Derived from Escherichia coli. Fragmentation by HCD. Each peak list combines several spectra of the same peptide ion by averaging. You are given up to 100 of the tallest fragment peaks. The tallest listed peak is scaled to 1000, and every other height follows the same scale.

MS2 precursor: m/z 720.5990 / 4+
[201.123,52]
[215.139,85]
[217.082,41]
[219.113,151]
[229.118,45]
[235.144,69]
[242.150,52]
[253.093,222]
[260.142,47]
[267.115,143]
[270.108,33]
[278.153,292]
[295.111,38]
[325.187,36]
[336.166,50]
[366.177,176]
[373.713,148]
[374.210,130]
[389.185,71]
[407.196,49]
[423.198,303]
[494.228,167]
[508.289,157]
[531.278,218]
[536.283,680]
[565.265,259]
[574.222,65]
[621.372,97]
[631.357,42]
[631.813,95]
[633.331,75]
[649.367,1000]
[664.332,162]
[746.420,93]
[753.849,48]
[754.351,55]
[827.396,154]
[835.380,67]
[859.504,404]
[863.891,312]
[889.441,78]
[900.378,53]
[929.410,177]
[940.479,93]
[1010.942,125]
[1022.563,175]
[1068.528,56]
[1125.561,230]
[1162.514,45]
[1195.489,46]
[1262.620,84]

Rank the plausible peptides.
DHLGIIPLYMGYDEHGQLYVASEMK - 99%

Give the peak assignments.
* 278.153 = y2
* 407.196 = y3
* 494.228 = y4
* 565.265 = y5
* 664.332 = y6
* 827.396 = y7
* 940.479 = y8
* 1125.561 = y10
* 1262.620 = y11
* 631.813 = y11(2+)
* 753.849 = y13(2+)
* 835.380 = y14(2+)
* 863.891 = y15(2+)
* 929.410 = y16(2+)
* 1010.942 = y17(2+)
* 253.093 = b2
* 366.177 = b3
* 423.198 = b4
* 536.283 = b5
* 649.367 = b6
* 325.187 = b6(2+)
* 746.420 = b7
* 373.713 = b7(2+)
* 859.504 = b8
* 1022.563 = b9
* 260.142 = y2-H2O
* 389.185 = y3-H2O
* 631.357 = b6-H2O
* 508.289 = a5
* 621.372 = a6
* 217.082 = int. SE
* 242.150 = int. QL
* 267.115 = int. YM-CO
* 295.111 = int. YM
* 374.210 = int. PLY
* 754.351 = y13(2+)+i

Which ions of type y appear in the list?
y2, y3, y4, y5, y6, y7, y8, y10, y11, y13, y14, y15, y16 and y17.

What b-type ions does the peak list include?
b2, b3, b4, b5, b6, b7, b8 and b9.